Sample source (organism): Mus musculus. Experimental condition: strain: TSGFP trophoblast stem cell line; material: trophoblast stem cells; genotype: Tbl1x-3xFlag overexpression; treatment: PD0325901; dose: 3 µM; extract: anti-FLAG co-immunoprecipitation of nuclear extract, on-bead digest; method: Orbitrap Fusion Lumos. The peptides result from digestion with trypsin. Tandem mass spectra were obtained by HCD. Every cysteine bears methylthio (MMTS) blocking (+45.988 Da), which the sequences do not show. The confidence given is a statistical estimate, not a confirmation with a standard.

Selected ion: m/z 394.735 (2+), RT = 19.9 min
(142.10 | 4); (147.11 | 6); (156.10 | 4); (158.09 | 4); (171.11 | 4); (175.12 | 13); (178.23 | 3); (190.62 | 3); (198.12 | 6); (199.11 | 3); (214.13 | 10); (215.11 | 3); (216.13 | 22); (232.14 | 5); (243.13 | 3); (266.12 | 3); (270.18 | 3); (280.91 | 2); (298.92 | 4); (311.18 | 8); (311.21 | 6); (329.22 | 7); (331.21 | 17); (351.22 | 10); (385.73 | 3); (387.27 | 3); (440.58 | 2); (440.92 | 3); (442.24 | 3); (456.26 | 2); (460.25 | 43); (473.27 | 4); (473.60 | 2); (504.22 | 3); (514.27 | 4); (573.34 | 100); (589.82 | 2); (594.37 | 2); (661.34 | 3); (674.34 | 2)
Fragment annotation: 175.12: y1 | 232.14: y2 | 331.21: y3 | 460.25: y4 | 573.34: y5 | 351.22: y6^2+ | 216.13: b2 | 329.22: b3 | 158.09: y1-17 | 214.13: y2-18 | 215.11: y2-17 | 442.24: y4-18 | 198.12: b2-18 | 199.11: b2-17 | 311.21: b3-18 | 385.73: precursor-18^2+ | 243.13: LE internal
Rank 1: SKLEVGR, 99%
PTMs: none
Molecular formula: C33H61N11O11
Backbone bonds with an ion: 6 of 6
Protein: Protein BUD31 homolog (Bud31, Q6PGH1)
Taxon: Mus musculus